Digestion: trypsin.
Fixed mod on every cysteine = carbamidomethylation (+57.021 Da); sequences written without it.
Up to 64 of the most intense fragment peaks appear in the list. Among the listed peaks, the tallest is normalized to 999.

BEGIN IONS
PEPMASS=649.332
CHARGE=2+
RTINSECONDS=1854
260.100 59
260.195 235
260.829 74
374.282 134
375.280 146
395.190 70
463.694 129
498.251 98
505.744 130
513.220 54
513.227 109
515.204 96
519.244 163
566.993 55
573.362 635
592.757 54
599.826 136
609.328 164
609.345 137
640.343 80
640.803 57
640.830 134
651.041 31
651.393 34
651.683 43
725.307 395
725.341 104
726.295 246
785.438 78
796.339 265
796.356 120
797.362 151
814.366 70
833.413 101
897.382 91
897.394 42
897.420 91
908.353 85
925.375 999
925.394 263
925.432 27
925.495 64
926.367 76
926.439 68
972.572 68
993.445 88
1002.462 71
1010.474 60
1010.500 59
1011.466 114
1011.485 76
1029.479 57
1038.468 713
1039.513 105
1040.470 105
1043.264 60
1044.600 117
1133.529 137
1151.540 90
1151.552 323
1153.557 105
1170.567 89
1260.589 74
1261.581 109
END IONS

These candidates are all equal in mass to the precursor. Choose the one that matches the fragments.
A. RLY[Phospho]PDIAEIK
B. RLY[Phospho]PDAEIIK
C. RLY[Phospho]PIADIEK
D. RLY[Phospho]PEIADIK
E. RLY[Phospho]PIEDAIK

It is B, RLY[Phospho]PDAEIIK.

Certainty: 0.99
Labelled peaks:
| m/z | ion |
|---|---|
| 260.195 | y2 |
| 573.362 | y5 |
| 785.438 | y7 |
| 513.220 | b3 |
| 725.307 | b5 |
| 796.339 | b6 |
| 925.375 | b7 |
| 1038.468 | b8 |
| 1151.552 | b9 |
| 1010.474 | y8-H2O |
| 908.353 | b7-NH3 |
| 1133.529 | b9-H2O |
| 897.382 | a7 |
| 1011.485 | y8-H2O 13C |